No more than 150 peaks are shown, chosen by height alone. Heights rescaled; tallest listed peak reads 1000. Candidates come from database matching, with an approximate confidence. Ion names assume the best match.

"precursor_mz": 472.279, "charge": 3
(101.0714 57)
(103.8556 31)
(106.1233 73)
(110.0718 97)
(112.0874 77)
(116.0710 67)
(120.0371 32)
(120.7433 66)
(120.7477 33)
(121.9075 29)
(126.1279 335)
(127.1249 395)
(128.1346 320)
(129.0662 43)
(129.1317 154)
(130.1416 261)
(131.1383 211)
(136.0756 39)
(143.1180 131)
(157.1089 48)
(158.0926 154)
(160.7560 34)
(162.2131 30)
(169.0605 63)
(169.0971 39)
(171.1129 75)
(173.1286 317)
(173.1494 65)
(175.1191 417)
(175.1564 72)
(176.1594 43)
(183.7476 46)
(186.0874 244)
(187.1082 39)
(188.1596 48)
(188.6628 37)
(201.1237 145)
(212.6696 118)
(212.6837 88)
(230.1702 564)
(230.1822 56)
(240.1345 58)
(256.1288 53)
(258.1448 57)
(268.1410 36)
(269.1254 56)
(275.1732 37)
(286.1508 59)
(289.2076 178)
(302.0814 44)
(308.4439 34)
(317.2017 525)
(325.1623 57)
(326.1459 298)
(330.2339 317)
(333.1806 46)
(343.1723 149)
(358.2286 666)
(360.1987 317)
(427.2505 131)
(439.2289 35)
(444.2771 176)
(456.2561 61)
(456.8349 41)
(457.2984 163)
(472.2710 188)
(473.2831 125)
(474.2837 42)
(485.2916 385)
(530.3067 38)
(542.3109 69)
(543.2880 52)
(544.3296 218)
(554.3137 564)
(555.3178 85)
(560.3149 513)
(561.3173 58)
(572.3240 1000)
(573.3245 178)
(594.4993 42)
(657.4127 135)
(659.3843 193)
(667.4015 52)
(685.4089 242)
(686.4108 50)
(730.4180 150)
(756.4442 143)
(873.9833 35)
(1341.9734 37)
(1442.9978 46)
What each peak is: y1 +R 175.1191, y3 +GQ 360.1987, y5 +SL 560.3149, y6 +V 659.3843, y7 +A 730.4180, b1 +[+229.1629]-S 317.2017, b3 +PA 485.2916, b4 +S 572.3240, b5 +L 685.4089, b6 +A 756.4442, y1-H2O 157.1089, y1-NH3 158.0926, y2-NH3 286.1508, y3-NH3 343.1723, y4-NH3 456.2561, y5-NH3 543.2880, b4-H2O 554.3137, b5-H2O 667.4015, a1 289.2076, a3 457.2984, a4 544.3296, a5 657.4127, int(AV-CO) 143.1180, int(PA) 169.0971, int(AV) 171.1129, int(SL-CO) 173.1286, int(GQ) 186.0874, int(VS) 187.1082, int(SL) 201.1237, int(AVS-H2O) 240.1345, int(PAS) 256.1288, int(AVS) 258.1448, Imm-Q 101.0714, Imm-R-NH3 112.0874, intact tag 230.1702, reporter 126.1279, reporter 127.1249, reporter 128.1346, reporter 129.1317, reporter 130.1416, reporter 131.1383, b4-H2O+i 555.3178, y5+i 561.3173, b4+i 573.3245, b5+i 686.4108
Possible sequences: {"[+229.1629]-SPASLAVSLGQR": "99%"}
PTMs: a TMT 6/10/11-plex tag on the N-terminus
Molecular formula: C58[13C]4H108N17[15N]O19
Bonds covered: 8 of 11
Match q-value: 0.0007
Observed mass: 1413.815 Da
Order not shown by the fragments: P2-A3, S8-L9, G10-Q11

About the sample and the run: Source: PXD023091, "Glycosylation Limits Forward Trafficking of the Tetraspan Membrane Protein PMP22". Organism(s): Homo sapiens. Experimental condition: strain: HEK293; material: cell lysate; treatment: anti-myc co-immunoprecipitation (PMP22 bait); extract: anti-myc immunoprecipitate; method: TMT 6-plex, MudPIT LC-MS/MS. Protease for the digest: trypsin. The technique used to fragment the peptides was HCD.